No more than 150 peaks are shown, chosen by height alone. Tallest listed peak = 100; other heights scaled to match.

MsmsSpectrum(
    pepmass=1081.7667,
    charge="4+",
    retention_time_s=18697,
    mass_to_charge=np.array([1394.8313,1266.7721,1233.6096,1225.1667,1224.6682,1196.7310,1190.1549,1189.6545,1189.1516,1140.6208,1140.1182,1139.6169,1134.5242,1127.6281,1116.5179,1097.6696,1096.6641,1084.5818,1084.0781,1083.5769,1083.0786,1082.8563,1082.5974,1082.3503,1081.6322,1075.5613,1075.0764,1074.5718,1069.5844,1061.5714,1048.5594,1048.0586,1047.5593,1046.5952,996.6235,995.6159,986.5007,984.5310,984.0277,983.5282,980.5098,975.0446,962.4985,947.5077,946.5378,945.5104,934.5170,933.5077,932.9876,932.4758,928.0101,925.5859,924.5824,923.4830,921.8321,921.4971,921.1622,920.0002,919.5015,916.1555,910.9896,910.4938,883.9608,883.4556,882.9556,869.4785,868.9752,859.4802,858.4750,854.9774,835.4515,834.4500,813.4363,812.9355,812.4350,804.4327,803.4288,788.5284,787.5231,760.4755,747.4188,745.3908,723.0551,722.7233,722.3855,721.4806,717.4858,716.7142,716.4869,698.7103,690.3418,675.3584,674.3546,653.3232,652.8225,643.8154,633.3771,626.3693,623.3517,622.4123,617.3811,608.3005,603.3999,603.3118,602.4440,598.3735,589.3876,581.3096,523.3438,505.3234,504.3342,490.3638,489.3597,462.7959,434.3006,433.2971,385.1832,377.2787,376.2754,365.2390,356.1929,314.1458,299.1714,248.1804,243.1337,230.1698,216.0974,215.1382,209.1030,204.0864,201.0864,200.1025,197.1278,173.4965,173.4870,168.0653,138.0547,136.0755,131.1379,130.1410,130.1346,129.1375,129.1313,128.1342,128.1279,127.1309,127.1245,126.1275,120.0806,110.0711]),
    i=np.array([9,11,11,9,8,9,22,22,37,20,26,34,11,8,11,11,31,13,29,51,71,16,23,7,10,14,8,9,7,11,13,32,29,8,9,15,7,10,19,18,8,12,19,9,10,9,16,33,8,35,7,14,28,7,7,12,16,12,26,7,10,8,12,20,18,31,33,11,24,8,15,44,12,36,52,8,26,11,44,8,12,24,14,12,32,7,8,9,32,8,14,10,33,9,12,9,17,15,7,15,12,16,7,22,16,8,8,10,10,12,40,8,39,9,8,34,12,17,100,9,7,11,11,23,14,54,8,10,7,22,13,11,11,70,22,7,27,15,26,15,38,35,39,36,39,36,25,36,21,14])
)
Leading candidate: [+229.1629]-C[+57.0215]NVSLEDSVAELELFDVDTSQSGEYTC[+57.0215]IVSNEAGK[+229.1629]
Match confidence: 0.90
Modifications: a TMT 6/10/11-plex tag on the N-terminus, carbamidomethylation on C1, carbamidomethylation on C27 and a TMT 6/10/11-plex tag on K35 | Monoisotopic mass: 4323.0452 Da | Intensity explained: 29% | Bonds covered: 12 of 34 | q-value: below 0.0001
Labelled peaks:
  376.2754 y(1)
  433.2971 y(2)
  504.3342 y(3)
  633.3771 y(4)
  747.4188 y(5)
  834.4500 y(6)
  1046.5952 y(8)
  603.3118 b(3)
  690.3418 b(4)
  803.4288 b(5)
  932.4758 b(6)
  1134.5242 b(8)
  1116.5179 b(8)-H2O
  120.0806 immonium F
  136.0755 immonium Y
  230.1698 intact tag
  126.1275 tag reporter
  127.1245 tag reporter
  127.1309 tag reporter
  128.1279 tag reporter
  128.1342 tag reporter
  129.1313 tag reporter
  129.1375 tag reporter
  130.1346 tag reporter
  130.1410 tag reporter
  131.1379 tag reporter
  377.2787 y(1) M+1
  434.3006 y(2) M+1
  804.4327 b(5) M+1
  835.4515 y(6) M+1

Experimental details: Organism of origin: Sus scrofa domesticus. The sample: strain: Large White; material: myocardial tissue. The digest was prepared with trypsin. Instrument: Orbitrap Fusion (fragmentation by HCD).